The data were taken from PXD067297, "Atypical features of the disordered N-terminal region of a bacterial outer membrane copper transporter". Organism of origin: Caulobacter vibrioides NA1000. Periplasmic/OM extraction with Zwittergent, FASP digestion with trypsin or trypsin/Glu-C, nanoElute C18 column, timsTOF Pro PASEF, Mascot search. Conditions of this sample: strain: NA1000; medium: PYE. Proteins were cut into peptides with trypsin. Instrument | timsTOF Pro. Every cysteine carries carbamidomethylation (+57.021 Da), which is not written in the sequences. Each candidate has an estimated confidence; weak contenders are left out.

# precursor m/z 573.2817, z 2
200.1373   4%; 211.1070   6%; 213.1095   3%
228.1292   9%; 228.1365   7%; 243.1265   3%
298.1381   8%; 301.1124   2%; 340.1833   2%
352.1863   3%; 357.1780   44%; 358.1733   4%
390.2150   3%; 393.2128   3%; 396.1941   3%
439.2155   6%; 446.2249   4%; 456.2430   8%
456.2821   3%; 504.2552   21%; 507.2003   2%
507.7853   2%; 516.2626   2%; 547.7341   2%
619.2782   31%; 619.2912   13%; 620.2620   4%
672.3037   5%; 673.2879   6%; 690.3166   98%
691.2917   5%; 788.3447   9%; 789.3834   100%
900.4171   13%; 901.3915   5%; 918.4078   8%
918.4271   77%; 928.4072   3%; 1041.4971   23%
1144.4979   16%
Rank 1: NLEVADNSGAR
How sure: 99%
Alternatives: none
Modified residues: none; Molecular formula: C45H76N16O19; Monoisotopic mass: 1144.5473 Da; Share of listed intensity explained: 76%; Cleavages seen: 8 of 10; Organism: Caulobacter vibrioides; Neutral mass: 1144.549 Da; Stretches of unproven order: S8-G9, A10-R11
Fragment ions:
200.1373	a2
211.1070	b2-NH3
228.1365	b2
357.1780	b3
390.2150	y4
439.2155	b4-NH3
456.2430	b4
504.2552	y5
516.2626	y10²⁺
619.2782	y6
672.3037	y7-H2O
673.2879	y7-NH3
690.3166	y7
789.3834	y8
900.4171	b9
901.3915	y9-NH3
918.4271	y9